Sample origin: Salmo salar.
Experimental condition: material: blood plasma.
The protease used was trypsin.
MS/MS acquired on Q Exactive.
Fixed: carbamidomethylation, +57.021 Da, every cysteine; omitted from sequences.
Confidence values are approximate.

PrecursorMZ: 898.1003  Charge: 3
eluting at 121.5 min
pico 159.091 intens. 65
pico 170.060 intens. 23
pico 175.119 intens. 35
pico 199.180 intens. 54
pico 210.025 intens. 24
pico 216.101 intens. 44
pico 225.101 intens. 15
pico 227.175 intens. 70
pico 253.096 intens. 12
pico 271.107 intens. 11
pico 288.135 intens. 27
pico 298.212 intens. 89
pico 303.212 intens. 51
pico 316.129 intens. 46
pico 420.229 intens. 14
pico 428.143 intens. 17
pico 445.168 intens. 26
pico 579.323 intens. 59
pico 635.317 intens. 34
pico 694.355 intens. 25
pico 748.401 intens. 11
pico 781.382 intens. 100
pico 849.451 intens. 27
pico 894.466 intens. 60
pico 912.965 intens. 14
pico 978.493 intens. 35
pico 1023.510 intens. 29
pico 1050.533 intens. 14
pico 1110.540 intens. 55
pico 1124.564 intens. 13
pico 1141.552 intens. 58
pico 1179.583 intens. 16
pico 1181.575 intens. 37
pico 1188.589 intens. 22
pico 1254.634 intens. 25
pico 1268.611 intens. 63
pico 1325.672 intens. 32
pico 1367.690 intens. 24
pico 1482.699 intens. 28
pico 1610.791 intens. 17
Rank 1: WEEFFQTLKDVSASEISDFEKR isolated at M+1 (90%)
Modified residues: none
Chemical formula: C122H179N29O40
Monoisotopic mass: 2690.2864 Da
Matched intensity: 57%
Bonds covered: 17 of 21
Measured neutral mass: 2691.279 Da (M+1 peak)
Fragment annotation:
- y1+, 175.119
- y2+, 303.212
- y4+, 579.323
- y5+, 694.355
- y6+, 781.382
- y7+, 894.466
- y8+, 1023.510
- y9+, 1110.540
- y10+, 1181.575
- y11+, 1268.611
- y12+, 1367.690
- y13+, 1482.699
- y14+, 1610.791
- y16++, 912.965
- y18++, 1050.533
- y20++, 1188.589
- b2+, 316.129
- b3+, 445.168
- y20-H2O++, 1179.583
- a2+, 288.135
- W immonium, 159.091